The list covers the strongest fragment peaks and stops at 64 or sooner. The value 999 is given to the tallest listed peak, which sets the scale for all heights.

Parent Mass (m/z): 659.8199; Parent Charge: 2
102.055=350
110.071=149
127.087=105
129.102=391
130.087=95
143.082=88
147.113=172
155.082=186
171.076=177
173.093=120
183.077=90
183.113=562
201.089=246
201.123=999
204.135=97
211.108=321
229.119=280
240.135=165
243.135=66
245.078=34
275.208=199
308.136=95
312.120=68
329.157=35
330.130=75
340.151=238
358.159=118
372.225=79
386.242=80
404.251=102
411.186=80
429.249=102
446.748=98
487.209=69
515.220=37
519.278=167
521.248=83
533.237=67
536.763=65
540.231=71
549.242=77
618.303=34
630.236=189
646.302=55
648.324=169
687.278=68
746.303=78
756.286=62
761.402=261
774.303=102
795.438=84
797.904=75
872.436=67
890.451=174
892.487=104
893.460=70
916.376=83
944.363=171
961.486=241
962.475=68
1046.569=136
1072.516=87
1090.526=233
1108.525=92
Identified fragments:
- a1, 102.055
- y1-H2O, 129.102
- y1-NH3, 130.087
- y1, 147.113
- int EA-CO, 173.093
- int EA-H2O, 183.077
- int EA, 201.089
- a2, 201.123
- b2-H2O, 211.108
- b2, 229.119
- int EL, 243.135
- int ED, 245.078
- y2, 275.208
- int EAE-H2O, 312.120
- int EAE, 330.130
- b3-H2O, 340.151
- b3, 358.159
- y3-H2O, 386.242
- y3, 404.251
- b4-H2O, 411.186
- y4, 519.278
- y9-H2O++, 536.763
- b5-H2O, 540.231
- y5, 648.324
- y6, 761.402
- y7-H2O, 872.436
- y7, 890.451
- y8, 961.486
- y9-H2O, 1072.516
- y9, 1090.526
Proposed peptides:
  EVEAELEDEKK (near certain)
Chemical formula: C55H91N13O24; Theoretical neutral mass: 1317.6300 Da; Error: -3.6 ppm; Explained intensity: 60%; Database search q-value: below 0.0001; Protein: Myosin-9 (MYH9, A0ABI7YXZ1); Location: 1614-1624; Protein's organism: Felis catus; Observed mass: 1317.625 Da; Residues the ladder does not order: E1-V2

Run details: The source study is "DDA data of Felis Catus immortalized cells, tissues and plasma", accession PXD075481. This sample is of Felis catus origin. Conditions of this sample: material: brain tissue; health: healthy. For digestion, trypsin was used. The instrument in this experiment was Q Exactive HF; ions were fragmented by HCD.